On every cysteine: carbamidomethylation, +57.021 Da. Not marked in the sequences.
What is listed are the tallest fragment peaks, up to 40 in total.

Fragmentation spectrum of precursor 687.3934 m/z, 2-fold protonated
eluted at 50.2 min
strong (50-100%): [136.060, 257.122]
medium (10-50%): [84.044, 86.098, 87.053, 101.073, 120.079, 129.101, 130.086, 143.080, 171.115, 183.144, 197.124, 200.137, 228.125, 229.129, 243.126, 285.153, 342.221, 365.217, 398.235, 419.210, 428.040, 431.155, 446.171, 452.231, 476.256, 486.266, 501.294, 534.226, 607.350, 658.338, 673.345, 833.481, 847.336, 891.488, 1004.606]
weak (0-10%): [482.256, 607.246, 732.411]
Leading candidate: AANIIGVQIEFAK, probability 99%
Formula: C63H104N16O18; Monoisotopic mass: 1372.7715 Da; Error: +0.6 ppm; Intensity explained: 55%; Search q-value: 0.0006; Precursor neutral mass: 1372.772 Da; Stretches of unproven order: G6-Q8, I9-E10, F11-K13
Fragment matches: 257.12 [b3], 129.10 [y1-H2O], 120.08 [imm. F], 891.49 [y8], 87.05 [imm. N], 200.14 [y2-H2O], 285.15 [int GVQ], 86.10 [imm. L/I], 101.07 [imm. Q], 143.08 [b2], 229.13 [a3], 476.26 [y4-H2O], 607.35 [y5], 130.09 [y1-NH3], 84.04 [imm. E-H2O], 365.22 [y3], 398.24 [int NIIG]

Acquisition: Digest: trypsin.